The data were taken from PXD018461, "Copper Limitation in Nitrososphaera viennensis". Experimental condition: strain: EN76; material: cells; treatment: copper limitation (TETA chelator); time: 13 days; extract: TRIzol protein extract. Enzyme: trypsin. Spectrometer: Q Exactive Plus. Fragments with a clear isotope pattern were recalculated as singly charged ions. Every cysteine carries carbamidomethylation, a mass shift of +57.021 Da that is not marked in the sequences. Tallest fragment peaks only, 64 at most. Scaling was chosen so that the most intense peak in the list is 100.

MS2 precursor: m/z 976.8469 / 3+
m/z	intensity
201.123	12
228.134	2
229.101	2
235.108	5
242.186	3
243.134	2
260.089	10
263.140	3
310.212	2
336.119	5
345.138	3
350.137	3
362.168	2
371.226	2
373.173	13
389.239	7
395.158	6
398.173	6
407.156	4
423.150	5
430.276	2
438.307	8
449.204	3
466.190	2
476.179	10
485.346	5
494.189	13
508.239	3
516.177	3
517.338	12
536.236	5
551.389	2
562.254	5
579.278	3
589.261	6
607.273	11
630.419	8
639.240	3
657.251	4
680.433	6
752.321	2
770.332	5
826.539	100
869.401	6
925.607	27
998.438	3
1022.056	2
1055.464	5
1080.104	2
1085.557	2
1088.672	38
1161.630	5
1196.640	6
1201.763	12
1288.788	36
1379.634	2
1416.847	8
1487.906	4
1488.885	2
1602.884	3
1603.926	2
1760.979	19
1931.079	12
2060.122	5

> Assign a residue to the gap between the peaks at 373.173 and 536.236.
The spacing comes out at 163.063. That corresponds to tyrosine (Y), residue mass 163.063.

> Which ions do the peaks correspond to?
201.123 -> b2; 228.134 -> internal-GIG; 235.108 -> internal-YA; 242.186 -> internal-LK; 243.134 -> internal-LE; 260.089 -> internal-SGD; 263.140 -> internal-YV; 310.212 -> internal-PVL; 336.119 -> internal-GDY; 345.138 -> internal-GTDA; 350.137 -> internal-DYA; 371.226 -> y3-18; 373.173 -> b4; 389.239 -> y3; 398.173 -> internal-YAY; 407.156 -> internal-GDYA; 423.150 -> internal-SGDY; 438.307 -> internal-PVLK; 449.204 -> internal-YVEG; 508.239 -> a5; 517.338 -> y4; 536.236 -> b5; 551.389 -> internal-PVLKL; 579.278 -> a6; 589.261 -> b6-18; 607.273 -> b6; 630.419 -> y5; 680.433 -> internal-PVLKLE; 752.321 -> b7-18; 770.332 -> b7; 826.539 -> y7; 869.401 -> b8; 925.607 -> y8; 998.438 -> b9; 1022.056 -> y19-17^2; 1055.464 -> b10; 1080.104 -> y20^2; 1088.672 -> y9; 1161.630 -> y21^2; 1201.763 -> y10; 1288.788 -> y11; 1416.847 -> y12; 1760.979 -> y16; 1931.079 -> y18; 2060.122 -> y19

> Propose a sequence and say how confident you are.
1) LSGDYAYVEGIGTDAQSLYVPVLKLEK - 99%

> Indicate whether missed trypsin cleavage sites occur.
Cleavage did not occur after K24; the total is 1.

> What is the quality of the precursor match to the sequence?
The theoretical m/z is 976.8462, which gives an error of +0.7 ppm.